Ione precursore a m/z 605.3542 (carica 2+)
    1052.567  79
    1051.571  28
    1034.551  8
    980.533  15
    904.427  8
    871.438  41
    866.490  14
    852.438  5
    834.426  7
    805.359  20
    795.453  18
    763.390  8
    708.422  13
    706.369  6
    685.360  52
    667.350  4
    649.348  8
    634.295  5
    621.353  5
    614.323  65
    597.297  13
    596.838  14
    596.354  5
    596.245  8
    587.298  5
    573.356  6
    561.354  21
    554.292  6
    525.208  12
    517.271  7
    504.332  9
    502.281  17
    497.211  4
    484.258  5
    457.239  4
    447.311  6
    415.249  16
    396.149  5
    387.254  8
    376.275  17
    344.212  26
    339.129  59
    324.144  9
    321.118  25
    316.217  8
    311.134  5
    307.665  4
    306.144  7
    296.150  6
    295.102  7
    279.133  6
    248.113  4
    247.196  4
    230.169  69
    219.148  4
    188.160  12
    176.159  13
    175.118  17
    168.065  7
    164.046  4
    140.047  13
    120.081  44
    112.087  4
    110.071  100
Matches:
* (tmt)-NASFGGAK(tmt) [confident, 99%]
Formula: C48[13C]8H90N12[15N]2O15 | Precursor error: +1.6 ppm | Share of listed intensity explained: 33% | Cleavages seen: 7 of 7 | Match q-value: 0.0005 | Observed mass: 1208.694 Da
Peak assignments: intact tag (230.169), imm F (120.081), b1 (344.212), y4 (561.354), y6 (795.453), b3 (502.281), y1 (376.275), b2 (415.249), precursor-NH3++ (596.838), y7 (866.490), y5 (708.422), y3 (504.332), a2 (387.254), b4 (649.348), a1 (316.217), b6 (763.390), int. ASF (306.144), b7 (834.426), b5 (706.369), y2 (447.311), a4 (621.353)

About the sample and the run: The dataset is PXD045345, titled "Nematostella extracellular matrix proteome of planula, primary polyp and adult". Taxonomy: Nematostella vectensis. The sample: material: decellularized mesoglea (extracellular matrix). The proteins had been digested by trypsin. Data acquired on Q Exactive.